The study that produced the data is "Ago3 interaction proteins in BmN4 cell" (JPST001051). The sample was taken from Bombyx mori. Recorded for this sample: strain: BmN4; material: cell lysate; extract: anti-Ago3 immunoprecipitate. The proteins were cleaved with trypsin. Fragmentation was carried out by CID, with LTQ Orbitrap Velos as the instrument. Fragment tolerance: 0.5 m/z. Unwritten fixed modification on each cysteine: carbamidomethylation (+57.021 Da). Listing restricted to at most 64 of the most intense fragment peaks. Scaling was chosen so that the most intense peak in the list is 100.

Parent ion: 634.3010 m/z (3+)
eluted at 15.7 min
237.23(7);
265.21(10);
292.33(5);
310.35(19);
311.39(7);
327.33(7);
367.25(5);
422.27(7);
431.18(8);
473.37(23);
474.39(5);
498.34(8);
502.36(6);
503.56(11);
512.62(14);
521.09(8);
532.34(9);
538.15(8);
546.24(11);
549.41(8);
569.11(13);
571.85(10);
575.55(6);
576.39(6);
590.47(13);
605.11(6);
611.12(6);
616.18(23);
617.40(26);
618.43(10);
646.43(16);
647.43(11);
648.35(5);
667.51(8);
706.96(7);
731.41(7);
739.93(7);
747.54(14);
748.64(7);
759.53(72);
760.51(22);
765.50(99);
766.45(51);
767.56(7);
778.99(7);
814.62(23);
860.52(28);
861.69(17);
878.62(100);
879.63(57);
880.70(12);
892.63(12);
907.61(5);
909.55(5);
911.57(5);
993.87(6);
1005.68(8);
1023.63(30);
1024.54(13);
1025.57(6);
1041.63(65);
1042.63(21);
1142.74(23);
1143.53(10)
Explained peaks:
ion	m/z
y2	310.35
y3	473.37
y5	765.50
y6	878.62
y7	1041.63
y8	1142.74
y8^2	571.85
b4	532.34
b5	646.43
b6	759.53
b7	860.52
b8	1023.63
b9^2	569.11
y2-H2O	292.33
y5-H2O	747.54
b8-H2O	1005.68
b8-H2O^2	503.56
b8^2 or y7-H2O^2	512.62
y3 isotope	474.39
y5-H2O isotope	748.64
b6 isotope	760.51
y5 isotope	766.45
b7 isotope	861.69
y6 isotope	879.63
b8 isotope	1024.54
y7 isotope	1042.63
Call: MRDENITYIEYYYK - confident, 99%
Modifications: none; Formula: C87H125N19O27S; Calculated mass: 1899.8713 Da; Precursor error: +5.2 ppm; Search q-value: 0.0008; Protein: Piwi-like protein Siwi (Siwi, A8D8P8); Residues: 372-385; Order not fixed by the main ion series: M1-E4, E10-Y11, Y13-K14